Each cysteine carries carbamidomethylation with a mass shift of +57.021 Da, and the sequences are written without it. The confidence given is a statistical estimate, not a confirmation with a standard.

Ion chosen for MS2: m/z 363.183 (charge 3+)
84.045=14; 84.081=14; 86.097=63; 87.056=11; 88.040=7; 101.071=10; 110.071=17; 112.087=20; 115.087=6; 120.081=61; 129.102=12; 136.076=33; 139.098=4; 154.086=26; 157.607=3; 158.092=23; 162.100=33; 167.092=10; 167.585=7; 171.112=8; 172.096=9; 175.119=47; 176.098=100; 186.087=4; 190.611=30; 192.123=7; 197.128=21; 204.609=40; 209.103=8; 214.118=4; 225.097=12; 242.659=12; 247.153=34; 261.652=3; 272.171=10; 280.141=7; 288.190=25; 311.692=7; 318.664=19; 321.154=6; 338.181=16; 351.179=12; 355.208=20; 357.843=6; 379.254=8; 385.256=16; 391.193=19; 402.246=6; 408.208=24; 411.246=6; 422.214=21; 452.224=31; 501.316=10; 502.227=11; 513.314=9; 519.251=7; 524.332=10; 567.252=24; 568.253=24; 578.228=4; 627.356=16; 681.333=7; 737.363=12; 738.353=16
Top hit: HAAAAFQSER
Reliability: very likely
Could also be: none found
Calculated monoisotopic mass: 1086.5207 Da
Share of listed intensity explained: 26%
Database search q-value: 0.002
Precursor neutral mass: 1086.527 Da
Residues whose order the peaks leave open: H1-A2, S8-E9
Fragment assignments: [(120.081, "imm F"), (175.119, "y1"), (158.092, "y1-17"), (422.214, "b5"), (112.087, "imm R-17"), (391.193, "y3"), (110.071, "imm H"), (84.045, "imm E-18"), (351.179, "b4"), (737.363, "y6"), (502.227, "y4-17"), (101.071, "imm Q"), (209.103, "b2"), (519.251, "y4"), (280.141, "b3"), (214.118, "internal AAA")]

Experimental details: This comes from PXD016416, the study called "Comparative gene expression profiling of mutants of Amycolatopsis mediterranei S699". Species: Amycolatopsis mediterranei S699. Sample conditions: material: cells. Digestion enzyme: trypsin. Note that the instrument was Q Exactive.